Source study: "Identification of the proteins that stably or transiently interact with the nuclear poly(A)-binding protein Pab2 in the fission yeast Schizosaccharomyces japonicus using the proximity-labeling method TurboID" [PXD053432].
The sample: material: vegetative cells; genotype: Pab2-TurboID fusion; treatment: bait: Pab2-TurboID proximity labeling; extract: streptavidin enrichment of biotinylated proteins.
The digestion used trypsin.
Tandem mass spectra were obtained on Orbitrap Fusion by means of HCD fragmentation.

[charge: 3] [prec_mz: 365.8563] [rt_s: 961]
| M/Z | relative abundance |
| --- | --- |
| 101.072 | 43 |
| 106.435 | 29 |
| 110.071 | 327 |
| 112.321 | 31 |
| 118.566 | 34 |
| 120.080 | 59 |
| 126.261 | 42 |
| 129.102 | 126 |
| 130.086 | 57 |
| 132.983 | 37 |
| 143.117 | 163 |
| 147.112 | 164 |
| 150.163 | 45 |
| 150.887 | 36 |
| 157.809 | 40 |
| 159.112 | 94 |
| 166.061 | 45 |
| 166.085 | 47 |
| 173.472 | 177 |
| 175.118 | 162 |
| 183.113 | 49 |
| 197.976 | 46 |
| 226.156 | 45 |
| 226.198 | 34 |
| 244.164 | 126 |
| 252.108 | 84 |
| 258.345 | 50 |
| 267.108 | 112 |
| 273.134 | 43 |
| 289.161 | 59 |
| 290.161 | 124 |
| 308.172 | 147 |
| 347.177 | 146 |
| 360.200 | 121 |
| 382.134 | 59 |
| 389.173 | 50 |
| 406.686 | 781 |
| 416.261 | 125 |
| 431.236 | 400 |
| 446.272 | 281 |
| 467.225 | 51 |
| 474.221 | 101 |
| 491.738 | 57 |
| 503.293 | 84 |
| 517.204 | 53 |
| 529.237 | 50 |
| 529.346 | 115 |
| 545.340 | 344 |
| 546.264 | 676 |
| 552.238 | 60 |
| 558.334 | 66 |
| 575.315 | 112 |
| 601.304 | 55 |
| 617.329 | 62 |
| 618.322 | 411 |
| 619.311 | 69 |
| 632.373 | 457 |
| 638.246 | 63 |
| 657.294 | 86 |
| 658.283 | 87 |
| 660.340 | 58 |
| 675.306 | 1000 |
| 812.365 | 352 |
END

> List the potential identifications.
LGIHEDAANR
Match probability: 99%

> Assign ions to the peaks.
175.118: y1; 289.161: y2; 360.200: y3; 431.236: y4; 546.264: y5; 675.306: y6; 812.365: y7; 406.686: y7^2; 491.738: y9^2; 529.237: y5-17; 657.294: y6-18; 658.283: y6-17; 143.117: a2; 267.108: internal HE; 308.172: internal GIH; 382.134: internal HED; 110.071: immonium H